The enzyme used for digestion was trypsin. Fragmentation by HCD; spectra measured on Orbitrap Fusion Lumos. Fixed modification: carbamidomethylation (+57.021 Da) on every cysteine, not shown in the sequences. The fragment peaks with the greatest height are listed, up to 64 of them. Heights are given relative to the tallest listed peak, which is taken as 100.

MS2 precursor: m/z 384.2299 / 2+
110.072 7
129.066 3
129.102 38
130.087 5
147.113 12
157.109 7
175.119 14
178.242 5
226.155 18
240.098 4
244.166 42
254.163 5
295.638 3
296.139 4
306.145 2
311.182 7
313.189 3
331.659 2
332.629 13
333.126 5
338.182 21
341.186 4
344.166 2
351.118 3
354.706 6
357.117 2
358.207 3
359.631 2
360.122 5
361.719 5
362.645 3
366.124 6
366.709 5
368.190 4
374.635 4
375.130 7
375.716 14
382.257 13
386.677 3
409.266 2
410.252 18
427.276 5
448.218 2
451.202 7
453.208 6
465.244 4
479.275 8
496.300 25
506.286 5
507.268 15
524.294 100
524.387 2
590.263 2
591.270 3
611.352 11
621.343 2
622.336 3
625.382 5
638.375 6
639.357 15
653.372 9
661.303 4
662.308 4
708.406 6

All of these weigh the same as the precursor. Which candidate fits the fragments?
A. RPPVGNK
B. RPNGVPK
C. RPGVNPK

C, that is, RPGVNPK. Per candidate, the matched b and y ions number 5 for A, 7 for B and 9 for C.

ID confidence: confident, 99%
Interpreted peaks: 129.102 is y(1)-H2O+, 130.087 is y(1)-NH3+, 147.113 is y(1)+, 226.155 is y(2)-H2O+, 244.166 is y(2)+, 254.163 is b(2)+, 311.182 is b(3)+, 341.186 is y(3)-NH3+, 358.207 is y(3)+, 375.716 is precursor-NH3++, 382.257 is a(4)+, 410.252 is b(4)+, 465.244 is int(PGVNP), 496.300 is a(5)+, 506.286 is b(5)-H2O+, 507.268 is b(5)-NH3+, 524.294 is b(5)+, 611.352 is y(6)+, 621.343 is b(6)+